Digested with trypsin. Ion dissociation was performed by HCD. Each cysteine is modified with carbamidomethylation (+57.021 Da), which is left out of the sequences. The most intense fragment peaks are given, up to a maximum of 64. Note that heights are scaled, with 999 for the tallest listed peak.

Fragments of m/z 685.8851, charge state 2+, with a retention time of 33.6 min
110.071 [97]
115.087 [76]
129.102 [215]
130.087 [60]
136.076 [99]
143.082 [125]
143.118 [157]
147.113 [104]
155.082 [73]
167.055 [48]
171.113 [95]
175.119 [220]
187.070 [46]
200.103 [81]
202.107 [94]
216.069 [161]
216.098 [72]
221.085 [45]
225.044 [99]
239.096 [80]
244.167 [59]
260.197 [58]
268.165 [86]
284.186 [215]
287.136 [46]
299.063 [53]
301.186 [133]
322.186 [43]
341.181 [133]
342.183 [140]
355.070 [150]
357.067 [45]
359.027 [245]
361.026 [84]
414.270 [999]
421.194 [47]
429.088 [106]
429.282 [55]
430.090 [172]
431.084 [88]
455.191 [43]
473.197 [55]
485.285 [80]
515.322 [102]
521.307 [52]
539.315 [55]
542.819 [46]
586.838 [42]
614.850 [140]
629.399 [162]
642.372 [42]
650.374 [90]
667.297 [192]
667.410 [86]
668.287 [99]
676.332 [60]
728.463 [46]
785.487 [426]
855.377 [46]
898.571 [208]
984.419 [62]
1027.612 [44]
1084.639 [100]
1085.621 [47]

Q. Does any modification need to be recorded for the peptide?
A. No, none to report.

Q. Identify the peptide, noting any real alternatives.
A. AAGSGELGVTVKGPK
How sure: confident, 99%

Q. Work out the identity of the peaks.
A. {"y1": 147.113, "y2": 244.167, "y3": 301.186, "y4": 429.282, "y6": 629.399, "y7": 728.463, "y8": 785.487, "y9": 898.571, "y10": 1027.612, "y11": 1084.639, "y11(2+)": 542.819, "y13(2+)": 614.850, "y14(2+)": 650.374, "b2": 143.082, "b3": 200.103, "b4": 287.136, "b6": 473.197, "y1-H2O": 129.102, "y1-NH3": 130.087, "b6-H2O": 455.191, "a2": 115.087, "int(AGS)": 216.098}

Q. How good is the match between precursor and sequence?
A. m/z calculated: 685.8855. Resulting error: -0.6 ppm.

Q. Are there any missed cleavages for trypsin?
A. Total missed: 1 (after K12).

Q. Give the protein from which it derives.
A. Filamin-B (Flnb, Q80X90), residues 481 to 495.